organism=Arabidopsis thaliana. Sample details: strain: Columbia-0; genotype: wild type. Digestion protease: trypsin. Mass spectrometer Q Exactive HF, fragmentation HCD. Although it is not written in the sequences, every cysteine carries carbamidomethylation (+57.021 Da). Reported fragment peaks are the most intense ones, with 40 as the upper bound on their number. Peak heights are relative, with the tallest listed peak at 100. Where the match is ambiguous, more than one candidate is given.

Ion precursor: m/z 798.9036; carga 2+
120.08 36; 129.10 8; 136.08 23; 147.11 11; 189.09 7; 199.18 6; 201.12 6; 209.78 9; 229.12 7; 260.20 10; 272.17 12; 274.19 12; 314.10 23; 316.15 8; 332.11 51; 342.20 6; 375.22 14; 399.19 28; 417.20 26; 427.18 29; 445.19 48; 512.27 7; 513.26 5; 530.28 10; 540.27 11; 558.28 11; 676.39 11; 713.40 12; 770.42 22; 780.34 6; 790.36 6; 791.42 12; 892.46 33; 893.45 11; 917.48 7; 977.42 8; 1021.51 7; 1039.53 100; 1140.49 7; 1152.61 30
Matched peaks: y9 at 1039.53; b3 at 332.11; b4 at 445.19; immonium F at 120.08; y8 at 892.46; y10 at 1152.61; b4-H2O at 427.18; a4 at 417.20; b3-H2O at 314.10; y3 at 375.22; y7 at 791.42; y1 at 147.11; y6 at 676.39; b5-H2O at 540.27; b5 at 558.28; y2 at 260.20; a5 at 530.28; y1-H2O at 129.10; SDL internal at 316.15; DL internal at 229.12; y9-H2O at 1021.51; a2 at 189.09; DL-CO internal at 201.12; DLI internal at 342.20
Candidate peptides:
  ESDLIFTDSTIDLK - secure, 99%
Modified residues: none; Matched intensity: 74%; Backbone bonds with an ion: 9 of 13; Measured neutral mass: 1595.793 Da